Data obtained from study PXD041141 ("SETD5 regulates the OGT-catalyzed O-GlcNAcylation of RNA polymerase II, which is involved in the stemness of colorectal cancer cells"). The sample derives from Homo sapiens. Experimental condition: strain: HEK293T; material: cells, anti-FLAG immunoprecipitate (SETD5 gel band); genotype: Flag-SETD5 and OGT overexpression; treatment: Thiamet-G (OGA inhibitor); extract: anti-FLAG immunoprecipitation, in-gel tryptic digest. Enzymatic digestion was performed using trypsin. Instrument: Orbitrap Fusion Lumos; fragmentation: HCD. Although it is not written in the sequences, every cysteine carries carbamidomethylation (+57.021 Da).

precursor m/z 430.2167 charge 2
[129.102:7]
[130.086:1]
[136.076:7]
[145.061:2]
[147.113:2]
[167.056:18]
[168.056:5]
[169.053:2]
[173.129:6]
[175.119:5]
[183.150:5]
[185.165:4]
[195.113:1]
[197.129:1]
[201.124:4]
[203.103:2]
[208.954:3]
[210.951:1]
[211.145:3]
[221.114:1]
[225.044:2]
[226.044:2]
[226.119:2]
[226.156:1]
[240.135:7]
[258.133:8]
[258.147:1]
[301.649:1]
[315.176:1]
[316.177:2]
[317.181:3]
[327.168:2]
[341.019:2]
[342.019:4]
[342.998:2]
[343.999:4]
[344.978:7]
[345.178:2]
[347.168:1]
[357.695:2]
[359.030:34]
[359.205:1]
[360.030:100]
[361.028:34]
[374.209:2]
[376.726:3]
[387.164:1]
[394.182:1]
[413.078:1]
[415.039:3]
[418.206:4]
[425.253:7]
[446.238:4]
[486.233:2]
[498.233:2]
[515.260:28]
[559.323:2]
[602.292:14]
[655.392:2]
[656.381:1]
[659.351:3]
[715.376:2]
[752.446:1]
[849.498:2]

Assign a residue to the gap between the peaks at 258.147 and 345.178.
Taking the difference yields 87.031, in agreement with serine (S), residue mass 87.032.

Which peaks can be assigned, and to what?
y1 +R = 175.119 | y4 +GGE = 418.206 | y5 +P = 515.260 | y5++ = 258.133 | y6 +S = 602.292 | y6++ = 301.649 | y7 +L = 715.376 | b2 +GS = 145.061 | b3 +L = 258.147 | b4 +S = 345.178 | y5-NH3 = 498.233 | b3-H2O = 240.135 | b4-H2O = 327.168 | a4 = 317.181

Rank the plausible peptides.
GSLSPGGER
Assignment confidence: 99%

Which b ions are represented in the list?
b2, b3 and b4.

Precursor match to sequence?
Calculated m/z: 430.2170; error: -0.8 ppm.